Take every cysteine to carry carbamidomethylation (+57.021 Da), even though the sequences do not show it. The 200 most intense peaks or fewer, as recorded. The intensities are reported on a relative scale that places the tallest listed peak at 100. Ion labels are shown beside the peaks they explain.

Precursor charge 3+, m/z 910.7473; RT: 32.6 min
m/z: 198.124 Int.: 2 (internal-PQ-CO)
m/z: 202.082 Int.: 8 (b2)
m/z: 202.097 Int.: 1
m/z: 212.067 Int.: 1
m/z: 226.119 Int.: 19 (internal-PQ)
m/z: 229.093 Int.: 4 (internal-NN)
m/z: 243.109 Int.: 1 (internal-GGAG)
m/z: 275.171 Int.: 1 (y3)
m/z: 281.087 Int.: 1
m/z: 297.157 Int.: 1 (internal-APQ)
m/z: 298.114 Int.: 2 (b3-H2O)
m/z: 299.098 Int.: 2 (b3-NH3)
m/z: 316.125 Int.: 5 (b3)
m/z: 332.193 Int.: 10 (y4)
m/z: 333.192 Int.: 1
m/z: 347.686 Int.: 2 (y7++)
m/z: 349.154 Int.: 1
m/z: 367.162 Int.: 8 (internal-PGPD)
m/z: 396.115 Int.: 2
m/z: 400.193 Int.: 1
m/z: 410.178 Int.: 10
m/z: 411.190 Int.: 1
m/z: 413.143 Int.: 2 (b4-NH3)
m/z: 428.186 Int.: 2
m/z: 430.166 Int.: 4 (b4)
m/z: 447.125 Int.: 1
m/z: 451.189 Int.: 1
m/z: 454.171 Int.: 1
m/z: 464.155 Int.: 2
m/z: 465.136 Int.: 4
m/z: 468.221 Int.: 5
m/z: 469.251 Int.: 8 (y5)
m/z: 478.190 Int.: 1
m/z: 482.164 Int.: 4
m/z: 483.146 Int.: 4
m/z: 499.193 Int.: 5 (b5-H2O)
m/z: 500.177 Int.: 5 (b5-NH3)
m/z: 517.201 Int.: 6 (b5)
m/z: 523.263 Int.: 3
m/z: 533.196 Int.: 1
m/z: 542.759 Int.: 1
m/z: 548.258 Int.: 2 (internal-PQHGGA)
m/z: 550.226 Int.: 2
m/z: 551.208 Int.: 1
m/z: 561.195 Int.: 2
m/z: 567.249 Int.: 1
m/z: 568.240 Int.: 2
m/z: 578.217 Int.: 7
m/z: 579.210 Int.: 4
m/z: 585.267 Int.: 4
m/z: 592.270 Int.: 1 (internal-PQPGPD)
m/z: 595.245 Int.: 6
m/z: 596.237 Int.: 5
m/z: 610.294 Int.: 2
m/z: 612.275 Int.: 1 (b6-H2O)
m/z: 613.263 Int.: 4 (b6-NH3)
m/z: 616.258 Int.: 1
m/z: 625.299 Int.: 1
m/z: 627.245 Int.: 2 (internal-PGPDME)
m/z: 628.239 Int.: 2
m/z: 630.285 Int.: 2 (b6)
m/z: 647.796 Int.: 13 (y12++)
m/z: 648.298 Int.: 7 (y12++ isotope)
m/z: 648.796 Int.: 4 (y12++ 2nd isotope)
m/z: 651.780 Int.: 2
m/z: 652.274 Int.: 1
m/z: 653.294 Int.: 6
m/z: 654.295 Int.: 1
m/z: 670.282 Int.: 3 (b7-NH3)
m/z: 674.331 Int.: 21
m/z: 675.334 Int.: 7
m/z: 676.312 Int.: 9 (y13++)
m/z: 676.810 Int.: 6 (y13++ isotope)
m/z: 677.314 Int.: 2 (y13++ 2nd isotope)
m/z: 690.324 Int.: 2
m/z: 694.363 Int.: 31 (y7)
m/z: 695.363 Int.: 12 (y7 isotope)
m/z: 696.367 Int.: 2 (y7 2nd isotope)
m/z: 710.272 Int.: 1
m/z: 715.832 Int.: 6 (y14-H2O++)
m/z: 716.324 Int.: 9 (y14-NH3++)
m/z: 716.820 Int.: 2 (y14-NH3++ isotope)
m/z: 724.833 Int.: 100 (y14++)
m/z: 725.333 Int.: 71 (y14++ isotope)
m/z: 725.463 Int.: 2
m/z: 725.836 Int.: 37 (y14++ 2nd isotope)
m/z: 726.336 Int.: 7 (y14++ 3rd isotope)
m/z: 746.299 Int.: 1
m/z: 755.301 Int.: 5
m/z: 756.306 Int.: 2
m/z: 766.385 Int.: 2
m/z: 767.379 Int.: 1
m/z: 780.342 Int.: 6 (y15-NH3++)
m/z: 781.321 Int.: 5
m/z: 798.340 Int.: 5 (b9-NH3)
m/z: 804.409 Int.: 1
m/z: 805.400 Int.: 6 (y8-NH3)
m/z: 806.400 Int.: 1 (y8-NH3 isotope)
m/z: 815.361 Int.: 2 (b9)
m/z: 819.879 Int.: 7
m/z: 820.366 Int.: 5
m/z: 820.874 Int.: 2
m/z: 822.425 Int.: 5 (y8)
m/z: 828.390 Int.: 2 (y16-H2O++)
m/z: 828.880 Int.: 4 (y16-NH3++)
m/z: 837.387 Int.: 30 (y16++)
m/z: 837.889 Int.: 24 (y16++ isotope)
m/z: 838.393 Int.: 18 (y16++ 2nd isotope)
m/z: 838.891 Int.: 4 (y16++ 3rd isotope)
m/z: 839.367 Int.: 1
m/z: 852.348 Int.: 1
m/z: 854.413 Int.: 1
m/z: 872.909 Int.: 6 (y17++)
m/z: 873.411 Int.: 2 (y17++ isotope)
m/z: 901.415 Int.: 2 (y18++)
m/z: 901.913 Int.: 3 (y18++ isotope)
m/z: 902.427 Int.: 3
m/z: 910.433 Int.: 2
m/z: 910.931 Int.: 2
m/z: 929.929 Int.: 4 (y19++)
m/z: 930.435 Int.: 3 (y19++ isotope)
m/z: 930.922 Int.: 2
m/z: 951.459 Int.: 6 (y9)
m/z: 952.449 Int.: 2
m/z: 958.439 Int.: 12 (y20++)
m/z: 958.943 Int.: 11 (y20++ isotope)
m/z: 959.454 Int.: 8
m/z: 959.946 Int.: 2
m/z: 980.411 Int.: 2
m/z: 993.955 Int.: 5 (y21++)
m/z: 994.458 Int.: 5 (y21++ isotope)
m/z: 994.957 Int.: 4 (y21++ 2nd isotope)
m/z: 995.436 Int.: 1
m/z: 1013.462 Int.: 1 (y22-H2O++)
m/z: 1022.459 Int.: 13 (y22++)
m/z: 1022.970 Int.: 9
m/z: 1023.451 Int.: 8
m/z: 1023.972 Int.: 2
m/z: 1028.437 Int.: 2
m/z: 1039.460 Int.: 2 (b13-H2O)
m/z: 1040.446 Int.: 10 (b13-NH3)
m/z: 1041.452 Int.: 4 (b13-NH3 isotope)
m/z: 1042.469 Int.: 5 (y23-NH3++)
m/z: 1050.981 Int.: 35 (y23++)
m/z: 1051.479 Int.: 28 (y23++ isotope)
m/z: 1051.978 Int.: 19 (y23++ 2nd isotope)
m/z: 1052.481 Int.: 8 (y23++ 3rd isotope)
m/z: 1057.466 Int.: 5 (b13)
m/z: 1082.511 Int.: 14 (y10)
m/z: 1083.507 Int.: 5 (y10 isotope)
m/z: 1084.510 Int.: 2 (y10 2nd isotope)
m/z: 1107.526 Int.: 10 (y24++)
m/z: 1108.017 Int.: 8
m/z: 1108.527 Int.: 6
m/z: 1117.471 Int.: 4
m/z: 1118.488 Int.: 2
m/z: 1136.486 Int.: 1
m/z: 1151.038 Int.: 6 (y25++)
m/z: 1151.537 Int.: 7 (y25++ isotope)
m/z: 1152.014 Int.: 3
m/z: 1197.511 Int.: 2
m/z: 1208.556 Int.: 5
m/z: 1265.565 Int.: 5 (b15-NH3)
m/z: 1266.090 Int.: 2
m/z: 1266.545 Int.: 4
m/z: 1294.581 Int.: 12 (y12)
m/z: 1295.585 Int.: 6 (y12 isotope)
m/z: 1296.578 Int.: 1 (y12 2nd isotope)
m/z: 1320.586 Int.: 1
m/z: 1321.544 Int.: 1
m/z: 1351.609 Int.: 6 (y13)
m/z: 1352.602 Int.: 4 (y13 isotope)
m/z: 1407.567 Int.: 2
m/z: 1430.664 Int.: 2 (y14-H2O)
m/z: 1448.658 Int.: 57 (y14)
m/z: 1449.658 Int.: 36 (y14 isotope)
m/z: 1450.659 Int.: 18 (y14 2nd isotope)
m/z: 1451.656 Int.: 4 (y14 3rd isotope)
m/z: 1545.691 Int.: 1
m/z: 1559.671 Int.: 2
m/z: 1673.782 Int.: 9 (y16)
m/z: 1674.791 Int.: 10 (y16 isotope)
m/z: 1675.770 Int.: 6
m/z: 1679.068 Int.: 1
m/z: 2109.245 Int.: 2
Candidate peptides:
- SNNNSLGGAGGGAPQPGPDMEQPQHGGAK	0.99
Formula: C110H172N38O42S
Calculated monoisotopic mass: 2729.2212 Da
Protein match: AT-rich interactive domain-containing protein 1B (ARID1B, Q8NFD5)
Protein positions: 218-246
Observed mass: 2729.220 Da
Order not fixed by the main ion series: S1-N2, P14-Q15, P18-D19, P23-Q24, G27-K29

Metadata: The origin of the sample is Homo sapiens. Precursors were fragmented using HCD.